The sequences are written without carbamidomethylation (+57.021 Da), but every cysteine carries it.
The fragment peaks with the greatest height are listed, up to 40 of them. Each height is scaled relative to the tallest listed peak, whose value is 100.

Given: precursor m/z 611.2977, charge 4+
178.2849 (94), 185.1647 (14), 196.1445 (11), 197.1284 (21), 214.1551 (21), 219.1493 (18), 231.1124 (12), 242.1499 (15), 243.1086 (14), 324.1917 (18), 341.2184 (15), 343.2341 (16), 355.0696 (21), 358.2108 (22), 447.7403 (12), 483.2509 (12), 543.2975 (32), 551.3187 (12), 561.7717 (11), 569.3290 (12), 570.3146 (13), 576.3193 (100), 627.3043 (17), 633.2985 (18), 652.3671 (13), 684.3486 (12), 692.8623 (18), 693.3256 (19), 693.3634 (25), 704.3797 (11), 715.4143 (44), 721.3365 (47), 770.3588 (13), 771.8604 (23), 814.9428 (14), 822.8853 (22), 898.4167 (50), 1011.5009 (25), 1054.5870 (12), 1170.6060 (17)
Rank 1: QIVLDTETTGMNQIGAHYEGHK
Confidence: 0.90
Other candidates: none found
PTMs: none; Formula: C104H164N30O36S; Theoretical neutral mass: 2441.1645 Da; Matched intensity: 34%; Backbone bonds with an ion: 10 of 21; Residues whose order the peaks leave open: Q1-I2, L4-D5, T6-T8, G10-M11, N12-Q13, G15-A16, Y18-K22
Peak annotations: 214.1551 -> a(2), 242.1499 -> b(2), 324.1917 -> b(3)-NH3, 341.2184 -> b(3), 551.3187 -> b(5)-H2O, 561.7717 -> y(10)-NH3(2+), 569.3290 -> b(5), 627.3043 -> y(11)(2+), 633.2985 -> y(5), 652.3671 -> b(6)-H2O, 721.3365 -> y(13)(2+), 770.3588 -> y(6), 771.8604 -> y(14)(2+), 898.4167 -> y(8), 1011.5009 -> y(9)

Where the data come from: Sample source (organism): Escherichia coli. The sample: run type: fraction series; strain: K12; material: affinity pull-down eluate from cell lysate; genotype: SPA-tagged yacL; treatment: anti-FLAG pull-down, bait YacL; extract: sulfo-SDA crosslinked tryptic peptides, peptide size exclusion fraction; fraction: SEC fraction 08. The sample was digested using trypsin. Data were collected on Orbitrap Fusion Lumos.